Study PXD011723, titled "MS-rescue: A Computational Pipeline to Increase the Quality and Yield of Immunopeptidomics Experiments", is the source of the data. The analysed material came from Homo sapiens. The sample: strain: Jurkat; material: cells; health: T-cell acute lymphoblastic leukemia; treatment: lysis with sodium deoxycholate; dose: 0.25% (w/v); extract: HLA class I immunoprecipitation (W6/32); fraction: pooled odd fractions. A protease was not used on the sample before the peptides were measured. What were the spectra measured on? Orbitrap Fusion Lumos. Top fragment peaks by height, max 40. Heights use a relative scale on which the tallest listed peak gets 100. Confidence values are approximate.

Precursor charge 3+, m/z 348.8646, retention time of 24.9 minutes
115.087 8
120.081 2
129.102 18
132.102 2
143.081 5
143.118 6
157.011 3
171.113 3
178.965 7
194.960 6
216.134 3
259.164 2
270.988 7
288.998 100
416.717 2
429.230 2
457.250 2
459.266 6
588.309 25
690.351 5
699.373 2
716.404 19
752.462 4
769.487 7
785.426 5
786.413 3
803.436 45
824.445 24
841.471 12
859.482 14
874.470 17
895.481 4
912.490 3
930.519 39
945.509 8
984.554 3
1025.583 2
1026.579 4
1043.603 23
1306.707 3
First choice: VAASKERNGL
ID confidence: 0.99
Modified residues: none
Mass error: -0.4 ppm
Intensity explained: 33%
Bond coverage: 7 of 9
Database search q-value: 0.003
Protein's organism: Homo sapiens
Ions assigned:
115.087 8 ?
120.081 2 ?
129.102 18 ?
132.102 2 y1
143.081 5 ?
143.118 6 a2
157.011 3 ?
171.113 3 b2
178.965 7 ?
194.960 6 ?
216.134 3 ?
259.164 2 ?
270.988 7 ?
288.998 100 ?
416.717 2 ?
429.230 2 y8-17(2+)
457.250 2 b9(2+)
459.266 6 y4
588.309 25 y5
690.351 5 ?
699.373 2 y6-17
716.404 19 y6
752.462 4 ?
769.487 7 ?
785.426 5 y7-18
786.413 3 y7-17
803.436 45 y7
824.445 24 ?
841.471 12 ?
859.482 14 ?
874.470 17 y8
895.481 4 b9-18
912.490 3 ?
930.519 39 ?
945.509 8 y9
984.554 3 ?
1025.583 2 ?
1026.579 4 ?
1043.603 23 ?
1306.707 3 ?